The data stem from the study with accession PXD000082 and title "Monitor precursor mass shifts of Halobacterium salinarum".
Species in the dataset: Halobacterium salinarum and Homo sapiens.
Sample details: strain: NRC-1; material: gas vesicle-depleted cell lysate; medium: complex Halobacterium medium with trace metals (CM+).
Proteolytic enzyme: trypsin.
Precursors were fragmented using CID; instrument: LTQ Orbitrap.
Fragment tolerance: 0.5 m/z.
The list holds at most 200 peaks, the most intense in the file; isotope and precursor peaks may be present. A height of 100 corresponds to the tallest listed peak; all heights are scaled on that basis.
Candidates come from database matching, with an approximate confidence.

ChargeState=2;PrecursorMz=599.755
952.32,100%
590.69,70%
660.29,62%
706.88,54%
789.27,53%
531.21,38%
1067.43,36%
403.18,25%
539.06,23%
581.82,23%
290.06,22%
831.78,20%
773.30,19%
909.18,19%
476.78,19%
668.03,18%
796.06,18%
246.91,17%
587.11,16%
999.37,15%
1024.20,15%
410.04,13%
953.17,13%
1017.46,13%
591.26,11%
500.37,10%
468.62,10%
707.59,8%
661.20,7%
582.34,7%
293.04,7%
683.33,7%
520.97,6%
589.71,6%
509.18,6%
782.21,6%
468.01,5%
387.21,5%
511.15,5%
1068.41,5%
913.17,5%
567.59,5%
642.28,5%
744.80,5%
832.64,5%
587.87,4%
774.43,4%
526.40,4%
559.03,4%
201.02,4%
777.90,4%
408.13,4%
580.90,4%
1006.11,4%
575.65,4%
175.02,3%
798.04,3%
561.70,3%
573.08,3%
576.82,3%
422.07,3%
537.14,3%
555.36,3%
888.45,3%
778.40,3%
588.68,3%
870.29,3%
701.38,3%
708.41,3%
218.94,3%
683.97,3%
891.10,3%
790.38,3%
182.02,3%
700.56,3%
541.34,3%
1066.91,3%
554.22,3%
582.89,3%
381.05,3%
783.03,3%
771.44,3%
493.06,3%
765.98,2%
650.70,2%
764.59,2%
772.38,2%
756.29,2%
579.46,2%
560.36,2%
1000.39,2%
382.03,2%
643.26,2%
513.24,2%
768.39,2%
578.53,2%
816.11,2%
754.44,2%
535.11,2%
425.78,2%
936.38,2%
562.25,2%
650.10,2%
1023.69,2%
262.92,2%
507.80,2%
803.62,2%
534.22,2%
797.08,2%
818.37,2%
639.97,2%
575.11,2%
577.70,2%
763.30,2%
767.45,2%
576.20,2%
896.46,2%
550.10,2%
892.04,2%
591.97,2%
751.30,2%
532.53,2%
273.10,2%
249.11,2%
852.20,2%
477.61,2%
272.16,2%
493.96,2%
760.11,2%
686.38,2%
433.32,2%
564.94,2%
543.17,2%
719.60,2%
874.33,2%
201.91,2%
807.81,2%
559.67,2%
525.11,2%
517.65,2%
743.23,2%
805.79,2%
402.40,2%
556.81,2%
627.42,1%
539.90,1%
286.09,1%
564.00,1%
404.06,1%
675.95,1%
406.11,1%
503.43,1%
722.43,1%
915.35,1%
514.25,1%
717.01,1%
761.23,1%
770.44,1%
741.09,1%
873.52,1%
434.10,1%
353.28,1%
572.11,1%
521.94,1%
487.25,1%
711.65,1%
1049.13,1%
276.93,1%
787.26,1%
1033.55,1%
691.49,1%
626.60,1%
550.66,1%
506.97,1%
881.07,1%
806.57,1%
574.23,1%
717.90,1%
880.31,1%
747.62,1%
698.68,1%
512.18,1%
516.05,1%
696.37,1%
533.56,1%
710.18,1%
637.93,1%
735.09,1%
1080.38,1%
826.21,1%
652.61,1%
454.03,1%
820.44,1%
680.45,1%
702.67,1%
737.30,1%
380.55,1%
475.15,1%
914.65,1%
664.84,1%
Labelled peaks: [(175.02, "y1 +R"), (290.06, "y2 +D"), (403.18, "y3 +L"), (531.21, "y4 +Q"), (660.29, "y5 +E"), (789.27, "y6 +E"), (952.32, "y7 +Y"), (476.78, "y7^2"), (1067.43, "y8 +D"), (246.91, "b2 +MD"), (410.04, "b3 +Y"), (539.06, "b4 +E"), (668.03, "b5 +E"), (796.06, "b6 +Q"), (909.18, "b7 +L"), (1024.20, "b8 +D"), (642.28, "y5-H2O"), (520.97, "b4-H2O"), (650.10, "b5-H2O"), (218.94, "a2"), (590.69, "p-H2O^2"), (404.06, "y3 iso1"), (521.94, "b4-H2O iso1"), (539.90, "b4 iso1"), (661.20, "y5 iso1"), (790.38, "y6 iso1"), (797.08, "b6 iso1"), (953.17, "y7 iso1"), (1068.41, "y8 iso1")]
Possible peptides:
* MDYEEQLDR - 0.99
Modified residues: none
Chemical formula: C49H75N13O20S
Theoretical neutral mass: 1197.4972 Da
Matched intensity: 51%
Bond coverage: 8 of 8
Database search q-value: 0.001
Source protein: Translation initiation factor 2 subunit beta (eif2b, Q9HQ97)
Location: 1-9
Species: Halobacterium salinarum